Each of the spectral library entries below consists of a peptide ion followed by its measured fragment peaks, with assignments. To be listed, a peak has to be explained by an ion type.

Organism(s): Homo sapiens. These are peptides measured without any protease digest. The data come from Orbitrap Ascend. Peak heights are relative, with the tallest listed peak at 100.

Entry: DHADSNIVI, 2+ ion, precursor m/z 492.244
1. x: 132.1021; y: 5; ann: y(1)
2. x: 231.1706; y: 11; ann: y(2)
3. x: 253.0933; y: 7; ann: b(2)
4. x: 324.1310; y: 4; ann: b(3)
5. x: 439.1573; y: 5; ann: b(4)
6. x: 508.1794; y: 2; ann: b(5)-H2O
7. x: 526.1896; y: 4; ann: b(5)
8. x: 612.2398; y: 3; ann: a(6)
9. x: 622.2220; y: 21; ann: b(6)-H2O
10. x: 640.2331; y: 71; ann: b(6)
11. x: 725.3209; y: 16; ann: a(7)
12. x: 735.3060; y: 5; ann: b(7)-H2O
13. x: 736.2907; y: 5; ann: b(7)-NH3
14. x: 753.3171; y: 100; ann: b(7)
15. x: 852.3849; y: 11; ann: b(8)
Match confidence: confident